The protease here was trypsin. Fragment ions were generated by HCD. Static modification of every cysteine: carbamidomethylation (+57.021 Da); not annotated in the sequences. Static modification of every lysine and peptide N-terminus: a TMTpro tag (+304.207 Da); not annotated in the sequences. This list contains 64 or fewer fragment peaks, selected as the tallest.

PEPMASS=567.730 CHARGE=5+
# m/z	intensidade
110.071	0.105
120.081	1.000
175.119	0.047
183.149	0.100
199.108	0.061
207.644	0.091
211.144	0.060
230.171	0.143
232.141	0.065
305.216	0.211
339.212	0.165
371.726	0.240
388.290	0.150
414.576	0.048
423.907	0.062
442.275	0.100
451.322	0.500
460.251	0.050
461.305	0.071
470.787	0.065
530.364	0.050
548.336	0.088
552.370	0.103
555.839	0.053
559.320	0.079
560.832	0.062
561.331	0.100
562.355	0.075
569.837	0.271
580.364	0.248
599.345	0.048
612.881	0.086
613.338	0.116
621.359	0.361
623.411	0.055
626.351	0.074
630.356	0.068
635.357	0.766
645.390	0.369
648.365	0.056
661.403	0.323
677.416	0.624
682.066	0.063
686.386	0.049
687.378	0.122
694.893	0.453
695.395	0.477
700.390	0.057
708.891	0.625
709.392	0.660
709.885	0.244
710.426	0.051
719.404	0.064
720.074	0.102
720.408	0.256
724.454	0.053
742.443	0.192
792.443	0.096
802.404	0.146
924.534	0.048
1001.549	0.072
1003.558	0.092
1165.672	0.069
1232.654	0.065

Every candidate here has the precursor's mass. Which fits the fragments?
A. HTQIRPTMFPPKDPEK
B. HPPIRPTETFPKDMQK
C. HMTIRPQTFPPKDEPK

(A)
Count of matched b and y ions: 14 for A, 3 for B and 11 for C.

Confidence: 99%
Ion assignments: 120.081 is immonium F; 635.357 is b8²⁺; 709.392 is b9²⁺ 13C; 708.891 is b9²⁺; 677.416 is y3; 451.322 is y1; 645.390 is int. PKD; 661.403 is y6²⁺; 569.837 is b7²⁺; 720.408 is b13³⁺ 13C; 580.364 is y2; 305.216 is tag ion; 742.443 is int. PPKD; 339.212 is y3²⁺; 110.071 is immonium H; 720.074 is b13³⁺; 442.275 is b1; 792.443 is y4; 548.336 is int. KD; 612.881 is y5²⁺; 562.355 is y2-H2O; 626.351 is b8-H2O²⁺; 470.787 is b5²⁺; 560.832 is b7-H2O²⁺; 423.907 is b8³⁺; 199.108 is int. PT; 530.364 is int. PK